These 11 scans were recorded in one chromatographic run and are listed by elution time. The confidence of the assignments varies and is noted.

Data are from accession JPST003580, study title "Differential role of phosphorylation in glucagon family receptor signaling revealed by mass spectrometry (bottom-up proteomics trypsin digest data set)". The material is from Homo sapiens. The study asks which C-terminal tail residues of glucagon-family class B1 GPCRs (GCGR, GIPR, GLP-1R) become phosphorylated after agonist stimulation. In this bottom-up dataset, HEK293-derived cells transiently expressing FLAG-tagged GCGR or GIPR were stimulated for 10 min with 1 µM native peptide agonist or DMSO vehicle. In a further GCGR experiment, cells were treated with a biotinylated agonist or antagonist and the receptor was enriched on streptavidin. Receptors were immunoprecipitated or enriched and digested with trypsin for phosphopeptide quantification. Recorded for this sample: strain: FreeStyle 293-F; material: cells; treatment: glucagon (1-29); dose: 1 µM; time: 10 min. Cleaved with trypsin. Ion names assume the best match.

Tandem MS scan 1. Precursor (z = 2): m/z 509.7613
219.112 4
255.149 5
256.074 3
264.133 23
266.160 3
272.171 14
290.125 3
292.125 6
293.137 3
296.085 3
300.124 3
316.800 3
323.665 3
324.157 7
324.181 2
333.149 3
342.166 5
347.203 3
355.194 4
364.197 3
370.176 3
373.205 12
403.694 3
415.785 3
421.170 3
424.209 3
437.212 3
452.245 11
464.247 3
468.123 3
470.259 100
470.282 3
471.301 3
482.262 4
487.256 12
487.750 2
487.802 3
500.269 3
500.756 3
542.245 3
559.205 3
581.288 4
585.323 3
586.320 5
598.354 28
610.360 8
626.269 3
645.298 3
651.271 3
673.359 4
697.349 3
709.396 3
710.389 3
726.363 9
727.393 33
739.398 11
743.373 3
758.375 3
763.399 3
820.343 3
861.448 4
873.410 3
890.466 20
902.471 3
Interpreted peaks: y3 at 373.205; y4 at 470.259; y5 at 598.354; y6 at 727.393; y6(2+) at 364.197; y7 at 890.466; b2 at 292.125; b3 at 421.170; b5(2+) at 323.665; b6 at 743.373; y3-18 at 355.194; y4-18 at 452.245; y6-18 at 709.396; a2 at 264.133; p-18(2+) at 500.756
Peptide matches:
#1 (cam)-AYEKPPEK - 85%
Elemental formula: C46H71N11O15; Theoretical neutral mass: 1017.5131 Da; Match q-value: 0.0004; Taxon: Homo sapiens

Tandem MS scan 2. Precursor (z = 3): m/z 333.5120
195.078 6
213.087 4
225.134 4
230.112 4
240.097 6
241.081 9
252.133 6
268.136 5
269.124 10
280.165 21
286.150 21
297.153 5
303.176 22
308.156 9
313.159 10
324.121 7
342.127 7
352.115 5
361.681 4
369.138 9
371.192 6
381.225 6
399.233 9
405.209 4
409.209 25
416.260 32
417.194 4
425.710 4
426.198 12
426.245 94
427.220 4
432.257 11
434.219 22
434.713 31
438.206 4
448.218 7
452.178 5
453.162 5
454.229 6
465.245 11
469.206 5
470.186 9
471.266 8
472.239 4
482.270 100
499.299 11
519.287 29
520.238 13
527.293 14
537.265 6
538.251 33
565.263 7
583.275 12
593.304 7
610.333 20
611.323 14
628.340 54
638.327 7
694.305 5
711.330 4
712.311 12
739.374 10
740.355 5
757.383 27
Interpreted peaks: y5 at 583.275; y6 at 712.311; y7(2+) at 434.713; b4 at 471.266; b7(2+) at 425.710; y5-18 at 565.263; y6-18 at 694.305; y7-17(2+) at 426.198; b7-17(2+) at 417.194
Peptide matches:
#1 KREGEYSK via the M+2 peak - 65%

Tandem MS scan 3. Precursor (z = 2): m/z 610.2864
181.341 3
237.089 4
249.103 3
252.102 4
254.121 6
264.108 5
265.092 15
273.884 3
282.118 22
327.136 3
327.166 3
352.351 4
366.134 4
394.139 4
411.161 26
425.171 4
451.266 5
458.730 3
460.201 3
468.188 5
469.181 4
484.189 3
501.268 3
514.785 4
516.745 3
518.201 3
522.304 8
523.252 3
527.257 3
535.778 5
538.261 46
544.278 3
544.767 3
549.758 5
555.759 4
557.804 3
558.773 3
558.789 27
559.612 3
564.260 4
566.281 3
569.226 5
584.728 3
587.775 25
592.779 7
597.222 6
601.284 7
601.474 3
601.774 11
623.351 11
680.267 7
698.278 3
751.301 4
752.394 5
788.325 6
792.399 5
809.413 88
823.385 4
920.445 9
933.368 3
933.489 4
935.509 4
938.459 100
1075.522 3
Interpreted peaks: y3 at 451.266; y4 at 522.304; y5 at 623.351; y6 at 752.394; y7 at 809.413; y8 at 938.459; y9 at 1075.522; y9(2+) at 538.261; b2 at 282.118; b3 at 411.161; b4 at 468.188; b5 at 597.222; b6 at 698.278; y7-17 at 792.399; y8-18 at 920.445; b2-18 at 264.108; b6-18 at 680.267; b7-18 at 751.301; a2 at 254.121; p-18(2+) at 601.284; p-17(2+) at 601.774
Peptide matches:
#1 (cam)-SHEGETAYIR - 80%

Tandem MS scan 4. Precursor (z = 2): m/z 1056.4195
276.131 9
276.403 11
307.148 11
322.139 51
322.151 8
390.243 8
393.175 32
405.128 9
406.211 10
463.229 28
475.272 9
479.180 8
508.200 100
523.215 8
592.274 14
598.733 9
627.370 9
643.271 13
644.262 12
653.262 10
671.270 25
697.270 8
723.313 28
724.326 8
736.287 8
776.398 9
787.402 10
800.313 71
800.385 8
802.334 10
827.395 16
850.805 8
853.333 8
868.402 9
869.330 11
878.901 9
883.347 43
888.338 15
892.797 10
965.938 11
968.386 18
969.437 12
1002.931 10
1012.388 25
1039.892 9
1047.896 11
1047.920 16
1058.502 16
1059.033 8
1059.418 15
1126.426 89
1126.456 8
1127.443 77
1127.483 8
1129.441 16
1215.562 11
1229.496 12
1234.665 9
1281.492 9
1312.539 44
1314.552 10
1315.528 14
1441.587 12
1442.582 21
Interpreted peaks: y2 at 307.148; y3 at 406.211; y4 at 463.229; y5 at 592.274; y6 at 723.313; y7 at 883.347; y8 at 1012.388; y9 at 1126.426; y11 at 1312.539; y12 at 1441.587; b2 at 322.139; b3 at 393.175; b4 at 508.200; b5 at 671.270; b6 at 800.313; b10 at 1229.496; b5-18 at 653.262; b7-18 at 869.330; b8-18 at 968.386; a5 at 643.271; p-17(2+) at 1047.920; int. ADYE at 479.180
Peptide matches:
#1 (cam)-TYADYESVNEC(cam)MEGVC(cam)K - 70%

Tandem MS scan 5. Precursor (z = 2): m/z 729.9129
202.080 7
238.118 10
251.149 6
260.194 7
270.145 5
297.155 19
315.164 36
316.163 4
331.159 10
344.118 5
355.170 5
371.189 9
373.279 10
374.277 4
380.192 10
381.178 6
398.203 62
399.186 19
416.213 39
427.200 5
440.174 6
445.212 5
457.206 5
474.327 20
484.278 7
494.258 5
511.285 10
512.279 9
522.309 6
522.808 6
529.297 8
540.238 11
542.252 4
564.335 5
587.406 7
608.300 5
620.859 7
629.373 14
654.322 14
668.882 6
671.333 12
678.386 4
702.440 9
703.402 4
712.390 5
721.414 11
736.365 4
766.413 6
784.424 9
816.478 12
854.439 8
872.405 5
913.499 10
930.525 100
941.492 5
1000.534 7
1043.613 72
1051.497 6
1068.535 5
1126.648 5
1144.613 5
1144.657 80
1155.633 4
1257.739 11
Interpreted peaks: y2 at 260.194; y3 at 373.279; y4 at 474.327; y5 at 587.406; y6 at 702.440; y7 at 816.478; y8 at 930.525; y9 at 1043.613; y9(2+) at 522.309; y10 at 1144.657; y11 at 1257.739; y11(2+) at 629.373; b2 at 202.080; b3 at 315.164; b4 at 416.213; b5 at 529.297; b8 at 872.405; y8-17 at 913.499; y10-18 at 1126.648; y11-17(2+) at 620.859; b3-18 at 297.155; b4-18 at 398.203; b4-17 at 399.186; b5-18 at 511.285; b5-17 at 512.279; b10-18 at 1068.535; int. NND at 344.118; int. INND at 457.206; y9(2+)+i at 522.808
Peptide matches:
#1 NSLTINNDITLLK - 99%
Elemental formula: C63H111N17O22; Theoretical neutral mass: 1457.8090 Da; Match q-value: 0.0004; Taxon: Bos taurus

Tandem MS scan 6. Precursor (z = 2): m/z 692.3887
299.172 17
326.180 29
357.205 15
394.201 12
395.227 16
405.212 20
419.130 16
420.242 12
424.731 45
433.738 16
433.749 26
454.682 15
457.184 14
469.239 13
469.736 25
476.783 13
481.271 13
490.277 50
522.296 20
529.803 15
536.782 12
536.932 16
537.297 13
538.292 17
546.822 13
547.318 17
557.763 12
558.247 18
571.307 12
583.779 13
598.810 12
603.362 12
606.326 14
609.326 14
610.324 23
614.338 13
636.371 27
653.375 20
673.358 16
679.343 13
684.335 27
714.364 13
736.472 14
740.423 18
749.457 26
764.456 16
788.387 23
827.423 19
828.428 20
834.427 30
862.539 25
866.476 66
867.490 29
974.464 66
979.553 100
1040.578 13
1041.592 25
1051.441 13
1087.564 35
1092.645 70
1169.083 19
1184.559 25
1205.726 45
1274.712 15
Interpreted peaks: y3 at 405.212; y9 at 1040.578; b5 at 538.292; b8 at 866.476; b8(2+) at 433.738; b9 at 979.553; b9(2+) at 490.277; b10 at 1092.645; b10(2+) at 546.822; b11 at 1205.726; b11(2+) at 603.362; b3-18 at 326.180; b8-18(2+) at 424.731; b9-18(2+) at 481.271; int. PPLS at 395.227; int. PPLSQL at 636.371
Peptide matches:
#1 NTKPPLSQLLIC(cam) - 98%
Elemental formula: C61H106N16O18S; Theoretical neutral mass: 1382.7592 Da; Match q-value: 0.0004; Taxon: Homo sapiens

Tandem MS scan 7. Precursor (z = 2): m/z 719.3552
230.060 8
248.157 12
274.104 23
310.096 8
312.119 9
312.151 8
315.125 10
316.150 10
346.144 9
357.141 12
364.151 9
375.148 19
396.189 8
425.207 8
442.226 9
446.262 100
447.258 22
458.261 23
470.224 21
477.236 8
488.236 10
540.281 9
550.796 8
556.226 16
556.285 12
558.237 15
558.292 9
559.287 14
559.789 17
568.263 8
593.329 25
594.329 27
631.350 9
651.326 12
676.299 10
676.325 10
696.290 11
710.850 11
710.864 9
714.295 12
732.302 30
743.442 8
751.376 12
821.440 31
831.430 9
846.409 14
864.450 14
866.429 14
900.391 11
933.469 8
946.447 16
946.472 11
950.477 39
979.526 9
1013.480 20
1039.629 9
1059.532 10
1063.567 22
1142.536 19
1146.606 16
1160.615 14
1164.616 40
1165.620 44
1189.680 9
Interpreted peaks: y2 at 248.157; y4 at 446.262; y5 at 593.329; y7 at 821.440; y8 at 950.477; y9 at 1063.567; y10 at 1164.616; b2 at 274.104; b3 at 375.148; b4 at 488.236; b6 at 732.302; y10-18 at 1146.606; b3-18 at 357.141; b4-18 at 470.224; b6-18 at 714.295; p-17(2+) at 710.850; y10+i at 1165.620
Peptide matches:
#1 (cam)-TDTLEDLFPTTK - 65%
#2 TD(cam)TLEDLFPTTK - 5%
The peaks do not settle the modification site.

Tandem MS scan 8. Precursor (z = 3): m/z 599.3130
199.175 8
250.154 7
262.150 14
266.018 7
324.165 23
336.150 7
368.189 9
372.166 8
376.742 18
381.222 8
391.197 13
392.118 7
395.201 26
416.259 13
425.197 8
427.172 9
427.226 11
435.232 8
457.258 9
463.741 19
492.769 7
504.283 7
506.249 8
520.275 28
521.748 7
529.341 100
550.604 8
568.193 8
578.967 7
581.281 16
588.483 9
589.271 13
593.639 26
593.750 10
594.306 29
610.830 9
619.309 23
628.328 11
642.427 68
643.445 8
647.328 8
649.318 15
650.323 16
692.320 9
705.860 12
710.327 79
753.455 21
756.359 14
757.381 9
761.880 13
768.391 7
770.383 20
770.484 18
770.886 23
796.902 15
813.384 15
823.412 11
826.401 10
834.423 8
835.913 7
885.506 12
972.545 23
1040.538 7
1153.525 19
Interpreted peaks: none
Peptide matches: no confident match

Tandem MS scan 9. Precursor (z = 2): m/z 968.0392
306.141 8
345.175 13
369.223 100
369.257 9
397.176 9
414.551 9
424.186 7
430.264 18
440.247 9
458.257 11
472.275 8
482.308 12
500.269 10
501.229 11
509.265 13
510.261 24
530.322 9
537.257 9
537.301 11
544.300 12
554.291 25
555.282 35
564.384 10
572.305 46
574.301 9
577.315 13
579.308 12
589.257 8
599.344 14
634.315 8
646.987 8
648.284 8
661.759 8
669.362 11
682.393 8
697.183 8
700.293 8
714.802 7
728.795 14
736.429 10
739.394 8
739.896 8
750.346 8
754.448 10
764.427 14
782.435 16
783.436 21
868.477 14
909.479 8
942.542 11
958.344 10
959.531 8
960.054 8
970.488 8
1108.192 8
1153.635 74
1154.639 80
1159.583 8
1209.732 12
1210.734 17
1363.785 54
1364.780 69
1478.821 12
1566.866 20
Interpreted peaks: y3 at 369.223; y4 at 482.308; y8 at 942.542; y10 at 1153.635; y10(2+) at 577.315; y12 at 1363.785; y12(2+) at 682.393; b4 at 345.175; b5 at 458.257; b6 at 572.305; b7 at 669.362; b8 at 782.435; b15 at 1566.866; b5-18 at 440.247; b6-18 at 554.291; b6-17 at 555.282; b8-18 at 764.427; a5 at 430.264; a8 at 754.448; p-17(2+) at 959.531; y10+i at 1154.639; y12+i at 1364.780
Peptide matches:
#1 SISGLNPLPNPSYLLPPR - 90%
Elemental formula: C89H143N23O25; Theoretical neutral mass: 1934.0625 Da; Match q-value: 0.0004; Taxon: Homo sapiens

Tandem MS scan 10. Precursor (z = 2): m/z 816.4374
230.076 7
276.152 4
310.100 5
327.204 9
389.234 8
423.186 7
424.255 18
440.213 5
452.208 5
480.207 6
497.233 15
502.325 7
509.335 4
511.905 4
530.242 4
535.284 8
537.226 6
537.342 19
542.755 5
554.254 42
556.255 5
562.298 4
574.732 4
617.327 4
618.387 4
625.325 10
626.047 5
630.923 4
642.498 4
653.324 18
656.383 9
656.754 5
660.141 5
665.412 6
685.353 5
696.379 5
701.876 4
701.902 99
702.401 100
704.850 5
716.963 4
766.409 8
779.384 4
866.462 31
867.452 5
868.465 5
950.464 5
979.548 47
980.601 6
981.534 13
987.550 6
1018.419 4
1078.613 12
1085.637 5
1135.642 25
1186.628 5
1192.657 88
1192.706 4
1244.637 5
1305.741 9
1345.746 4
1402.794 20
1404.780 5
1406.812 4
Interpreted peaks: y2 at 276.152; y3 at 389.234; y4 at 502.325; y7 at 866.462; y8 at 979.548; y9 at 1078.613; y10 at 1135.642; y11 at 1192.657; y12 at 1305.741; y13 at 1402.794; y13(2+) at 701.902; b2 at 230.076; b4 at 440.213; b5 at 497.233; b6 at 554.254; b7 at 653.324; b8 at 766.409; b10-17 at 950.464; int. LGGV at 327.204; int. PLGGV at 424.255; int. PLGGVI at 537.342; y13(2+)+i at 702.401
Peptide matches:
#1 (cam)-GDPLGGVISNYLLEK - 70%

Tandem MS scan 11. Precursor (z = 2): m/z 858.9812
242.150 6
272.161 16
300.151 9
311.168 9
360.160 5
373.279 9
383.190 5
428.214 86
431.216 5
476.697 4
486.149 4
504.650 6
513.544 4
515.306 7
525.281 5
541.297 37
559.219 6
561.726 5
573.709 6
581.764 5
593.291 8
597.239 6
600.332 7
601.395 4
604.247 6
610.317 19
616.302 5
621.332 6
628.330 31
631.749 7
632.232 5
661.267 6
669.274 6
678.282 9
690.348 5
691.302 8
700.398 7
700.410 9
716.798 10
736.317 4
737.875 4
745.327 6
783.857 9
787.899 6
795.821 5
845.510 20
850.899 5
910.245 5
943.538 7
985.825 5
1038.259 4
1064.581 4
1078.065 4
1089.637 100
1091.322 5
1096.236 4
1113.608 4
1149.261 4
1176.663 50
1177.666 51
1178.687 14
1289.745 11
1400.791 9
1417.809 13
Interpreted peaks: y3 at 373.279; y5 at 601.395; y7 at 845.510; y9 at 1089.637; y10 at 1176.663; y11 at 1289.745; y12 at 1417.809; b2 at 300.151; b3 at 428.214; b4 at 541.297; b5 at 628.330; y12-17 at 1400.791; y12-18(2+) at 700.398; b5-18 at 610.317; a2 at 272.161; a5 at 600.332; int. QL at 242.150; y10+i at 1177.666
Peptide matches:
#1 (cam)-IEQLSPFPFDLLLK - 70%